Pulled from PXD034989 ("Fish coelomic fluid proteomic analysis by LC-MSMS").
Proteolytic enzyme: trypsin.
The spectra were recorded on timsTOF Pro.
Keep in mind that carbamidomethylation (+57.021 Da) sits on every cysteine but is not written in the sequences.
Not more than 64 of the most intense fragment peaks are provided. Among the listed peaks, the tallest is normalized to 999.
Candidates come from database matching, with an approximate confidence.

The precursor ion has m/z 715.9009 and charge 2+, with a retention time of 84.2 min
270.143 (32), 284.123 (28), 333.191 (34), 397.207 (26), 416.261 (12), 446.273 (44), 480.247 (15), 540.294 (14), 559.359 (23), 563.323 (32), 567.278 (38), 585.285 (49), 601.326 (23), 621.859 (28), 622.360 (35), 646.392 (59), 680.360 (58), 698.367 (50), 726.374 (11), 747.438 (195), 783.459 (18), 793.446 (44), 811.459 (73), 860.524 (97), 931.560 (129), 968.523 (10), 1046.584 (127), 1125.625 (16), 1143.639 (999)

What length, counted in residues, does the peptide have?
13 residues in total.

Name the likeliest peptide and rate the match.
#1 STVPDAITSILWK, high, 99%

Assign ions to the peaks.
270.143 -> b3-H2O, 284.123 -> internal-PDA, 333.191 -> y2, 397.207 -> internal-PDAI, 446.273 -> y3, 559.359 -> y4, 563.323 -> y10-H2O++, 585.285 -> internal-PDAITS, 621.859 -> y11++, 622.360 -> y11++ isotope, 646.392 -> y5, 747.438 -> y6, 860.524 -> y7, 931.560 -> y8, 1046.584 -> y9, 1125.625 -> y10-H2O, 1143.639 -> y10